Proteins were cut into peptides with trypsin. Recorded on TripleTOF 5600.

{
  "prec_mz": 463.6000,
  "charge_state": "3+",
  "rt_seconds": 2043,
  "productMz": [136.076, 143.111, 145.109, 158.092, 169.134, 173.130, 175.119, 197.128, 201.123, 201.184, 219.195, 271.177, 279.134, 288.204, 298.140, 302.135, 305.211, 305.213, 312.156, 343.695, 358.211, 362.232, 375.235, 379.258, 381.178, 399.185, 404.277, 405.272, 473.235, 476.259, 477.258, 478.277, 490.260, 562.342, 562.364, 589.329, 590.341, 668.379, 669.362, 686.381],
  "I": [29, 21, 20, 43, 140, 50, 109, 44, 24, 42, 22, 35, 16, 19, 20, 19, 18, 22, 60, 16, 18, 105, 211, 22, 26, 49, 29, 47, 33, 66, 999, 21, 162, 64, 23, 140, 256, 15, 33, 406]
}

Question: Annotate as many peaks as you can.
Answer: y1 +R = 175.119; y2 +L = 288.204; y3 +S = 375.235; y4 +D = 490.260; y5 +V = 589.329; y6 +P = 686.381; y6++ = 343.695; b1 +(itraq8)-G = 362.232; b2 +D = 477.258; b3 +L = 590.341; y1-NH3 = 158.092; y2-NH3 = 271.177; y3-NH3 = 358.211; y4-NH3 = 473.235; y6-H2O = 668.379; y6-NH3 = 669.362; a3 = 562.342; int PV-CO = 169.134; int SL-CO = 173.130; int PV = 197.128; int SL = 201.123; int VDS = 302.135; int PVD = 312.156; int PVDS = 399.185; cleaved tag = 305.211

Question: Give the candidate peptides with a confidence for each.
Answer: (itraq8)-GDLIPVDSLR, 99%

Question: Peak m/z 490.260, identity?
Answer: Ion y4 is the peak at m/z 490.260: the last 4 residues (DSLR), charge 1+.

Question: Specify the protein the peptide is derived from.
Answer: Gasdermin D (GSDMD, A0ABI7VV25), residues 20 to 29.

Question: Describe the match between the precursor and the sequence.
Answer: Error in ppm: -14.1 (calculated m/z 463.6065).

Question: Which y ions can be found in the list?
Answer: y1, y2, y3, y4, y5 and y6.